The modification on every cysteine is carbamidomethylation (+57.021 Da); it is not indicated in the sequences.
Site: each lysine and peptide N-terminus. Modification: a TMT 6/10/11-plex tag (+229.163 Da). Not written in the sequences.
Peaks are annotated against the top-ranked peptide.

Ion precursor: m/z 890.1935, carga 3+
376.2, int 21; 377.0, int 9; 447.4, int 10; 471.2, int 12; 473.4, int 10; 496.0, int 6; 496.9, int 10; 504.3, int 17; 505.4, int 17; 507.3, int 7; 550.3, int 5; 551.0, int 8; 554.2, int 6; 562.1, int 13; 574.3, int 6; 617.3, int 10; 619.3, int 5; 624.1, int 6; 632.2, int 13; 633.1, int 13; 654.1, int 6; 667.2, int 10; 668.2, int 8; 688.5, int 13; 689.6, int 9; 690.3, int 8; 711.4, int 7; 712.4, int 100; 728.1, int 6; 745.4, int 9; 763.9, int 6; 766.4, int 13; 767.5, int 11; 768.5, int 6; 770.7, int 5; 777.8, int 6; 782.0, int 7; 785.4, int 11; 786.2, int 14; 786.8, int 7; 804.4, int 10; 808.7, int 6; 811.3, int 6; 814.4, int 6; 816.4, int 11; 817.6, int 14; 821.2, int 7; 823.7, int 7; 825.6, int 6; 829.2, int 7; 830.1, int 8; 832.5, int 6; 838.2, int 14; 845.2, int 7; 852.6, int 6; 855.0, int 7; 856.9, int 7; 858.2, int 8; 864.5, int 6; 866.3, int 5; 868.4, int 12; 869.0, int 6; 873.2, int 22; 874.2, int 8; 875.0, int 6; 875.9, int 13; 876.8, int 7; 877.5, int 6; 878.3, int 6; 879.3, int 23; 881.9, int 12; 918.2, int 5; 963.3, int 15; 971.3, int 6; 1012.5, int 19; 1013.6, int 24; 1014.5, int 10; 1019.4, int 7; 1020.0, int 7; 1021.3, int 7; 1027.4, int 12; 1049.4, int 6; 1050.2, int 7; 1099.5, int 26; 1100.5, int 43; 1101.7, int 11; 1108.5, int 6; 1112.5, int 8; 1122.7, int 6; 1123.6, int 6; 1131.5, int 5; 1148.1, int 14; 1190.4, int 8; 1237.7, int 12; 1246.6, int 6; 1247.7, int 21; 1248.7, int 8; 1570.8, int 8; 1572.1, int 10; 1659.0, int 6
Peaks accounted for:
376.2,y1
471.2,b2
504.3,y2
617.3,y3
688.5,y4
712.4,b11(2+)
766.4,b5
785.4,b12(2+)
816.4,y5
868.4,b14-18(2+)
877.5,b14(2+)
1012.5,y7
1099.5,y8 or y18(2+)
1122.7,b9
1246.6,y9
Likeliest peptide: QIPVVGSVLNWFSPVQALQK
Conf.: 0.99
Precursor error: +2.6 ppm | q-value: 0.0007 | Species: Homo sapiens | Observed mass: 2667.559 Da | Order not shown by the fragments: Q1-I2, P3-V5, G6-L9, N10-W11

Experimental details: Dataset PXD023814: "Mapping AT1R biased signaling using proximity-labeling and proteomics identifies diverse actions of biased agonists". The sample comes from Homo sapiens. The sample: material: cells (streptavidin-enriched proximity-labeled proteins); genotype: doxycycline-inducible AT1R-APEX overexpression; extract: biotin-streptavidin enrichment; method: TMT multiplexed labeling, Orbitrap. Protease for the digest: trypsin. Fragment ions were generated by CID. Fragment masses are of low resolution, good to about 0.5 m/z.